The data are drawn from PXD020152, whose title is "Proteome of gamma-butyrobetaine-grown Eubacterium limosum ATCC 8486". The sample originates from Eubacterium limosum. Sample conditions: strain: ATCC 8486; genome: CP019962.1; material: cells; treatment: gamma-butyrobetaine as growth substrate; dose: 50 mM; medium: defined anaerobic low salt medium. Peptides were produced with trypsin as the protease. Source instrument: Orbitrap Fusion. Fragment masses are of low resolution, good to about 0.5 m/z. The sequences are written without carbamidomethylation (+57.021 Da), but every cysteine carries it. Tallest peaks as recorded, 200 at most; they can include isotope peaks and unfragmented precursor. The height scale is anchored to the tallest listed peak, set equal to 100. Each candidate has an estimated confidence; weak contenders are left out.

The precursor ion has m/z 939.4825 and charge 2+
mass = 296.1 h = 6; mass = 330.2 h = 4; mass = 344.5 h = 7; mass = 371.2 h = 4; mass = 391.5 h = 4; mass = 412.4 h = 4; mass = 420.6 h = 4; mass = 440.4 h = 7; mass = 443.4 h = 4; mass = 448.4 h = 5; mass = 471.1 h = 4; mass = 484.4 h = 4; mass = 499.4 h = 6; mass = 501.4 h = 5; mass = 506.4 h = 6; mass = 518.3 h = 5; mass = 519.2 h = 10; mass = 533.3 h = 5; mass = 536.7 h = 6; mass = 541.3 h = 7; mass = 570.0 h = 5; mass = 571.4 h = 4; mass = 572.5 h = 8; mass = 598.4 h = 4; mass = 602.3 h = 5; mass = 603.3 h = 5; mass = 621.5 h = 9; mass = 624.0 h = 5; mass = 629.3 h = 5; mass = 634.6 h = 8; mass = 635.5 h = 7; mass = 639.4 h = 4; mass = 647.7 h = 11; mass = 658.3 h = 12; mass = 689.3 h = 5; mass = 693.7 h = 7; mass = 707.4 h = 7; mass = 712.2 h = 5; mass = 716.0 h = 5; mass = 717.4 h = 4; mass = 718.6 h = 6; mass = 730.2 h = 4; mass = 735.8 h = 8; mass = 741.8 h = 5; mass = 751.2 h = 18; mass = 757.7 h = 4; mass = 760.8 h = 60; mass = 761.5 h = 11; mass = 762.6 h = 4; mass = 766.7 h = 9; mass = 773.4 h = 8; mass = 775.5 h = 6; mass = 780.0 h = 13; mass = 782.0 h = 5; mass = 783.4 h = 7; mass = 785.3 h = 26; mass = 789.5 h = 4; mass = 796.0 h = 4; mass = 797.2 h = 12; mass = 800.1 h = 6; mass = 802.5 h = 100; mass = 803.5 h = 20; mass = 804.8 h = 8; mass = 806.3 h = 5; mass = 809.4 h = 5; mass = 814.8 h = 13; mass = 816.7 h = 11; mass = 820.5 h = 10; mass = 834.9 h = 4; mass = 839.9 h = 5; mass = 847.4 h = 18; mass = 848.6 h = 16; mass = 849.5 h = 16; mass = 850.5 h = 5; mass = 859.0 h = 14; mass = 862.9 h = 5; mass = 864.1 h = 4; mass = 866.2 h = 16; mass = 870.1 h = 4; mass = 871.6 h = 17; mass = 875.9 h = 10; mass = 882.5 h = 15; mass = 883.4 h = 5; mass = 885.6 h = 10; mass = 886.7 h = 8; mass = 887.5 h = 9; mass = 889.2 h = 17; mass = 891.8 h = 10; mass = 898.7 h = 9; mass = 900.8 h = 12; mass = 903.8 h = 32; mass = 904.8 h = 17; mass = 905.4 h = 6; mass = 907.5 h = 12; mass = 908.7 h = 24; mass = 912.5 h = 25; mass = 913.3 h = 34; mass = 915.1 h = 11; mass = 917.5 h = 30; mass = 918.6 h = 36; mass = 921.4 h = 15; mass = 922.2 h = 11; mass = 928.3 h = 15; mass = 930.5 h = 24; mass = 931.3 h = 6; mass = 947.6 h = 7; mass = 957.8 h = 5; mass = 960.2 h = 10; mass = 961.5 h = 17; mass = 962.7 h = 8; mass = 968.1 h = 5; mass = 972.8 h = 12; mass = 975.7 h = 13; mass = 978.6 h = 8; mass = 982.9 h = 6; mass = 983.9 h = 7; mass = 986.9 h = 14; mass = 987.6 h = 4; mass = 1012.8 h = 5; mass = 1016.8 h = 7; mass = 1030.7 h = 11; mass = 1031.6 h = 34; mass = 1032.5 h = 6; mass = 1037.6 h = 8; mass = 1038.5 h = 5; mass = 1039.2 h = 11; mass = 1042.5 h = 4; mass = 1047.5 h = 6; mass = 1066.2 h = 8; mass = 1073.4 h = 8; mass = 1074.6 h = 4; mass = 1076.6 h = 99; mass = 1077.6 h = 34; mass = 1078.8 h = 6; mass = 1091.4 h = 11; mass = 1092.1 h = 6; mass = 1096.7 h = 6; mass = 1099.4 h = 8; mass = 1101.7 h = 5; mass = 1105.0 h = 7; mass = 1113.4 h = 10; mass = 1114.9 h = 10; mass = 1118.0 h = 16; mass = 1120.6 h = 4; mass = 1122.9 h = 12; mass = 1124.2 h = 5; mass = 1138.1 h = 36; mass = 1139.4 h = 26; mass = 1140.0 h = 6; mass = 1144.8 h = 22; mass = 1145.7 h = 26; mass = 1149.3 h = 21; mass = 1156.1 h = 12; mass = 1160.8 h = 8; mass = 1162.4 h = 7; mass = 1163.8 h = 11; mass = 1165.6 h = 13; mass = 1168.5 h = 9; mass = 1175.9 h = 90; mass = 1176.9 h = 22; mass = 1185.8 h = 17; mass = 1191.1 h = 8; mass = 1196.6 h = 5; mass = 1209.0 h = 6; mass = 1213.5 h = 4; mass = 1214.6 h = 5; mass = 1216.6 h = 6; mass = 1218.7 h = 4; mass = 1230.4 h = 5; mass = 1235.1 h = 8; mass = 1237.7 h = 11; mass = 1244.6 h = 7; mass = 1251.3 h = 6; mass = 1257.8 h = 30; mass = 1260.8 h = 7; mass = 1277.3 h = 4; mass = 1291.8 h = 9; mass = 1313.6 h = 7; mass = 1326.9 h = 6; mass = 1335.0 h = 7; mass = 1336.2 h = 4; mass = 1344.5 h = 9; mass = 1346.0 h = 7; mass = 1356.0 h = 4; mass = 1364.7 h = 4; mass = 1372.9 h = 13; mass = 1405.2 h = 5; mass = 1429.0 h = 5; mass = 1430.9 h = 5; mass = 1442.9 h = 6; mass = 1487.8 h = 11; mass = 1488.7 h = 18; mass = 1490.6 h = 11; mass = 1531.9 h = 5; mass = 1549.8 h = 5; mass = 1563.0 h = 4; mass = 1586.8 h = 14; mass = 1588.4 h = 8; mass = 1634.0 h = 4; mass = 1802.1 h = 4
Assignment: YKVDDILNDPAWTSIK
ID confidence: 99%
Molecular formula: C86H132N20O27
Calculated monoisotopic mass: 1876.9571 Da
Error: -3.5 ppm
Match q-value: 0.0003
Protein's organism: Eubacterium limosum
Observed mass: 1876.950 Da
Stretches of unproven order: Y1-K2, P10-A11, T13-K16
Peak identities: 448.4 [y4], 634.6 [y5 +W], 802.5 [y7 +PA], 917.5 [y8 +D], 1031.6 [y9 +N], 1144.8 [y10 +L], 1257.8 [y11 +I], 1372.9 [y12 +D], 1487.8 [y13 +D], 1586.8 [y14 +V], 506.4 [b4], 621.5 [b5 +D], 847.4 [b7 +IL], 961.5 [b8 +N], 1076.6 [b9 +D], 1244.6 [b11 +PA], 717.4 [b6-NH3], 930.5 [precursor-H2O++], 803.5 [y7 iso1], 1032.5 [y9 iso1], 1077.6 [b9 iso1]